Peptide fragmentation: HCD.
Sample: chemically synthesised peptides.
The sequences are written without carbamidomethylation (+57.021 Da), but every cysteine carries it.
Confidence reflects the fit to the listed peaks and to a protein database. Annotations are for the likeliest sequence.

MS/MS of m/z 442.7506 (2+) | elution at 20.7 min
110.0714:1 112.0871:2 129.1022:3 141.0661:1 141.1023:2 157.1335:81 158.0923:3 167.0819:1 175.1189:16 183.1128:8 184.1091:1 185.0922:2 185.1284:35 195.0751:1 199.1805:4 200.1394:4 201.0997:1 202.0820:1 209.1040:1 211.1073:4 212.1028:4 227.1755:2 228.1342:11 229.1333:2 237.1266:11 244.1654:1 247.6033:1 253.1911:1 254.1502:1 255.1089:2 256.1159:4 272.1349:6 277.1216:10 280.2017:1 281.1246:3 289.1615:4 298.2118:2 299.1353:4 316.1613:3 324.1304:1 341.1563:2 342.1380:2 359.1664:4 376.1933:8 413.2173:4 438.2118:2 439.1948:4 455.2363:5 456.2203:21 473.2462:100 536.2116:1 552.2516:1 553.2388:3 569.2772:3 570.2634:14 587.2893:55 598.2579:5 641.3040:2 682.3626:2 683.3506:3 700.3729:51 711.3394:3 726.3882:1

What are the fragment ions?
175.1189 [y1+ +R] | 289.1615 [y2+ +N] | 376.1933 [y3+ +S] | 473.2462 [y4+ +P] | 237.1266 [y4++] | 587.2893 [y5+ +N] | 700.3729 [y6+ +I] | 185.1284 [b2+ +AI] | 298.2118 [b3+ +I] | 158.0923 [y1-NH3+] | 272.1349 [y2-NH3+] | 359.1664 [y3-NH3+] | 455.2363 [y4-H2O+] | 456.2203 [y4-NH3+] | 569.2772 [y5-H2O+] | 570.2634 [y5-NH3+] | 682.3626 [y6-H2O+] | 683.3506 [y6-NH3+] | 280.2017 [b3-H2O+] | 157.1335 [a2+] | 167.0819 [internal PS-H2O] | 184.1091 [internal NP-CO] | 185.0922 [internal PS] | 199.1805 [internal II-CO] | 200.1394 [internal IN-CO] | 202.0820 [internal SN] | 212.1028 [internal NP] | 227.1755 [internal II] | 228.1342 [internal IN] | 281.1246 [internal NPS-H2O] | 299.1353 [internal NPS] | 112.0871 [imm(R-NH3)]

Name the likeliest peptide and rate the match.
AIINPSNR (confidence 0.99)

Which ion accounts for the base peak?
m/z 473.2462 corresponds to y4+, i.e. the last 4 residues (PSNR), charge 1+.